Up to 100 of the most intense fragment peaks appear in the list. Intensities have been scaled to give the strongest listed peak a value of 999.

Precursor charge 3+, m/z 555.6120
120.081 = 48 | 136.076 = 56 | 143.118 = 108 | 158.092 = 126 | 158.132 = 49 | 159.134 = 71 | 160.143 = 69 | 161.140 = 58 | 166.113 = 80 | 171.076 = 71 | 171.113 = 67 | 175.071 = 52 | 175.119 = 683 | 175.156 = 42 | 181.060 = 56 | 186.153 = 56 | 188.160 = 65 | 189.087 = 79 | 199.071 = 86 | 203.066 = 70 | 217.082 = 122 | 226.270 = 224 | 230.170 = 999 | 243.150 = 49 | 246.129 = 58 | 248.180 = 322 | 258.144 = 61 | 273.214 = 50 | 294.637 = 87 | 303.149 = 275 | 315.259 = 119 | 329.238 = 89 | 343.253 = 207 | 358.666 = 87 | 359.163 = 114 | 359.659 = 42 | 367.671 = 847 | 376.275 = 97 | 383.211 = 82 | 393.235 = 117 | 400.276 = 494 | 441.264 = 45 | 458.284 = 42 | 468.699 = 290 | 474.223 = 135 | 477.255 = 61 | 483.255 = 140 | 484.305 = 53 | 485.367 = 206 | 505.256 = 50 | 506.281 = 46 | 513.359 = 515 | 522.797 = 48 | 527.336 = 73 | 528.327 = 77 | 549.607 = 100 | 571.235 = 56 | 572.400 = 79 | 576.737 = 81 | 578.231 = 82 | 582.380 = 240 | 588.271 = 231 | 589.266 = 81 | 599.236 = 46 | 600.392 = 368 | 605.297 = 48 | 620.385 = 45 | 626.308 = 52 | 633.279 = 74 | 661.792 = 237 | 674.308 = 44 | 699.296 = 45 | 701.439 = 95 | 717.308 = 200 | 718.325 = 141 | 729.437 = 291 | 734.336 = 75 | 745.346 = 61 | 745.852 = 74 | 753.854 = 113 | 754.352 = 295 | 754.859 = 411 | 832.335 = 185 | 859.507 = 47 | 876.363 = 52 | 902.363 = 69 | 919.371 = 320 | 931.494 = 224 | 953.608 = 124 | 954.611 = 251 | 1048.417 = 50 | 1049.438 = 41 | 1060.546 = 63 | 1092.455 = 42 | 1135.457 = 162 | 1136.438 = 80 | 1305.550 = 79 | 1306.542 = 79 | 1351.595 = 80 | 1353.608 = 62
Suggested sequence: (+229.16)-LGLSESDENC(+57.02)RR
How sure: almost certain, 99%
Error: -0.5 ppm; Share of listed intensity explained: 66%; Cleavages seen: 10 of 11; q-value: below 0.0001; Species: Homo sapiens; Precursor neutral mass: 1663.814 Da
Matched peaks: intact tag (230.17), y5++ (367.67), y1 (175.12), b3 (513.36), b2 (400.28), b4 (600.39), y7-NH3 (919.37), b5 (729.44), y7++ (468.70), y4++ (303.15), b4-H2O (582.38), y11++ (661.79), y4-NH3 (588.27), b7 (931.49), b1 (343.25), a3 (485.37), y5-NH3 (717.31), y6-NH3 (832.34), y9-NH3 (1135.46), y3-NH3 (474.22), y1-NH3 (158.09), int SE (217.08), a1 (315.26), y5-NH3++ (359.16), int GL-CO (143.12), precursor-H2O+++ (549.61), a5 (701.44), y5-H2O++ (358.67), y4-NH3++ (294.64), int SE-H2O (199.07), y9++ (576.74), y2++ (166.11), a4 (572.40), int SE-CO (189.09), y11-NH3 (1305.55), y5 (734.34), b11++ (745.85), y10++ (633.28), int SD (203.07), int GL (171.11), b8 (1060.55), int GLS (258.14), y3++ (246.13), int SD-CO (175.07), y8-NH3 (1048.42), y4 (605.30)

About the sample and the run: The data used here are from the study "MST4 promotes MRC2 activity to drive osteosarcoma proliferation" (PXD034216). The biological source of the sample is Homo sapiens. Sample conditions: strain: SaOS-2; material: osteosarcoma cells; tmt mix: MST4 overexpression and empty vector control, three replicates each. Cleaved with trypsin. The peptide ions were fragmented by HCD; the mass spectrometer was Orbitrap Fusion.